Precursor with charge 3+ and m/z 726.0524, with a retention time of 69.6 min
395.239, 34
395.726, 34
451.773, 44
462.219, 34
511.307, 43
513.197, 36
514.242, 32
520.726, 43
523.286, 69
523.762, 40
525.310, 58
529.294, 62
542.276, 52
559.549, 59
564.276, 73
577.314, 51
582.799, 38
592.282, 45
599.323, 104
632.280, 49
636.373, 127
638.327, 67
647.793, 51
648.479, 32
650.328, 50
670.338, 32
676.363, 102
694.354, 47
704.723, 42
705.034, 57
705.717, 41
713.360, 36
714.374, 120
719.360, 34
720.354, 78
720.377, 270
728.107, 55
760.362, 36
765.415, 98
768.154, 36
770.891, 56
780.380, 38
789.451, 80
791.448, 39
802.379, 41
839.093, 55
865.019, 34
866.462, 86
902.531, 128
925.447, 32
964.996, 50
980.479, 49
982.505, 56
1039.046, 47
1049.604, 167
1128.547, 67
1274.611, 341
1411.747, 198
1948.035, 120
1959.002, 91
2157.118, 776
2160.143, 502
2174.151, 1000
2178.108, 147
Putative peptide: LSKAEFLIFM[+15.9949]NTELGAFTK (99%)
Molecular formula: C101H158N22O29S
Calculated monoisotopic mass: 2175.1286 Da
Bonds covered: 10 of 18
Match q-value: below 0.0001
Residues the ladder does not order: L1-E5, M10-N11, G15-F17, T18-K19
Labelled peaks: 1274.611 = y11, 720.377 = p-NH3+++, 1411.747 = b12, 1049.604 = b9, 902.531 = b8, 636.373 = y6, 676.363 = b6, 765.415 = y7, 1959.002 = y17-NH3, 866.462 = y8, 789.451 = b7, 564.276 = y10++, 523.286 = y5, 529.294 = b5, 525.310 = b9++, 770.891 = b13++, 964.996 = b17++, 694.354 = y12++, 451.773 = b8++, 704.723 = p-CH4SO+++

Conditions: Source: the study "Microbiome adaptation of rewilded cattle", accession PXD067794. The material is from Bos taurus. Sample details: material: feces; setting: rewilded free-ranging herd, forest and coastal foraging; extract: microbial cell protein, in-gel tryptic digest. Digestion: trypsin. The instrument in this experiment was timsTOF Pro.